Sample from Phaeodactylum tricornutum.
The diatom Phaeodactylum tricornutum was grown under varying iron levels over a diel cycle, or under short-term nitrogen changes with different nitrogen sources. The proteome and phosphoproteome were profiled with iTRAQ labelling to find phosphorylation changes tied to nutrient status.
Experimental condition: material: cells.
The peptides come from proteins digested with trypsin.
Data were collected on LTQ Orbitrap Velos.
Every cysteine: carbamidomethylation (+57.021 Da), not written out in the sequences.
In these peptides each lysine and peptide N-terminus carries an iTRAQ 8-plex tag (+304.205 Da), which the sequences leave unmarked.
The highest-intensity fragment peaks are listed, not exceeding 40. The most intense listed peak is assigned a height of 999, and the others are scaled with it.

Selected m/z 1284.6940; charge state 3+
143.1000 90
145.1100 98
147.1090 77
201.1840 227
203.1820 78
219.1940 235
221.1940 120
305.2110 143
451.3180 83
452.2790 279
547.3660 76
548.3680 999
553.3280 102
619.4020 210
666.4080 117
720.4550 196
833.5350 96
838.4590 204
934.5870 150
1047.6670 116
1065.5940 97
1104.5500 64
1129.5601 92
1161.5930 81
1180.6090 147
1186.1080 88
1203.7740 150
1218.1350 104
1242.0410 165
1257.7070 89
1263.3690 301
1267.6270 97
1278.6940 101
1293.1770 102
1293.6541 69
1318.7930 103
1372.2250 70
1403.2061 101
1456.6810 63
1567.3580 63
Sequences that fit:
1. FTIGDNIDM[+15.9949]EKM[+15.9949]TANLVDGVLTLTAPK [confident, 99%]
Molecular formula: C148[13C]21H283N40[15N]3O53S2
Theoretical neutral mass: 3851.0828 Da
Intensity explained: 69%
Backbone bonds with an ion: 19 of 26
Residues whose order the peaks leave open: G4-D5, N6-I7, M9-E10, K11-A14, G19-V20
Assigned peaks:
143.1000 90 none
145.1100 98 none
147.1090 77 none
201.1840 227 none
203.1820 78 none
219.1940 235 none
221.1940 120 none
305.2110 143 cleaved tag
451.3180 83 y1
452.2790 279 b1
547.3660 76 none
548.3680 999 y2
553.3280 102 b2
619.4020 210 y3
666.4080 117 b3
720.4550 196 y4
833.5350 96 y5
838.4590 204 b5
934.5870 150 y6
1047.6670 116 y7
1065.5940 97 b7
1104.5500 64 b14(2+)
1129.5601 92 none
1161.5930 81 b15(2+)
1180.6090 147 b8
1186.1080 88 none
1203.7740 150 y9
1218.1350 104 b16(2+)
1242.0410 165 none
1257.7070 89 none
1263.3690 301 p-CH4SO(3+)
1267.6270 97 none
1278.6940 101 p-H2O(3+)
1293.1770 102 none
1293.6541 69 none
1318.7930 103 y10
1372.2250 70 none
1403.2061 101 b20(2+)
1456.6810 63 b10
1567.3580 63 none